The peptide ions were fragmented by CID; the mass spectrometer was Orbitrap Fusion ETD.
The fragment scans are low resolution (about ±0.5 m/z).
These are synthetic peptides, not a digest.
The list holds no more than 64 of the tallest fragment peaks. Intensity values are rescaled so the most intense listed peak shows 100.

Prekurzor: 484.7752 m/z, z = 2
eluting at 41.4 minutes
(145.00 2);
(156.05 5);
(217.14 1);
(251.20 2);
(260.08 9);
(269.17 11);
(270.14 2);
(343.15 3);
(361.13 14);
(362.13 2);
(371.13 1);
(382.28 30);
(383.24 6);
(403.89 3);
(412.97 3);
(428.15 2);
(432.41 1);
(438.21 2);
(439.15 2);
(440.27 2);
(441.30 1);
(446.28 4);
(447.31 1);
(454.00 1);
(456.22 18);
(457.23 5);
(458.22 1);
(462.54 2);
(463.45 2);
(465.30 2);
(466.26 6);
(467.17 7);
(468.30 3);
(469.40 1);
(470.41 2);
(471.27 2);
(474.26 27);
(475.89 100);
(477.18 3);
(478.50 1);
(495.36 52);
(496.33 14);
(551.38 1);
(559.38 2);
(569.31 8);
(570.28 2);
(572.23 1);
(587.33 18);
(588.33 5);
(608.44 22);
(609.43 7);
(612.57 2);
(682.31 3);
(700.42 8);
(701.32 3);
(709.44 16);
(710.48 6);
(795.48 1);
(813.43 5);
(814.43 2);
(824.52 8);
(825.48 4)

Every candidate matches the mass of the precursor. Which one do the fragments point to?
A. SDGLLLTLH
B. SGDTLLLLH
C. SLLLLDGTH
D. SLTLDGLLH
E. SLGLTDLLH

It's B: SGDTLLLLH. The number of matched b and y ions is 7 for A, 16 for B, 3 for C, 8 for D and 8 for E.

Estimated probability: 99%
Peak assignments: 156.05 = y1, 260.08 = b3, 269.17 = y2, 343.15 = b4-H2O, 361.13 = b4, 362.13 = b4 13C, 382.28 = y3, 383.24 = y3 13C, 412.97 = y7²⁺, 446.28 = a5, 456.22 = b5-H2O, 474.26 = b5, 475.89 = precursor-H2O²⁺, 495.36 = y4, 496.33 = y4 13C, 569.31 = b6-H2O, 570.28 = b6-H2O 13C, 587.33 = b6, 588.33 = b6 13C, 608.44 = y5, 609.43 = y5 13C, 682.31 = b7-H2O, 700.42 = b7, 701.32 = b7 13C, 709.44 = y6, 710.48 = y6 13C, 813.43 = b8, 814.43 = b8 13C, 824.52 = y7, 825.48 = y7 13C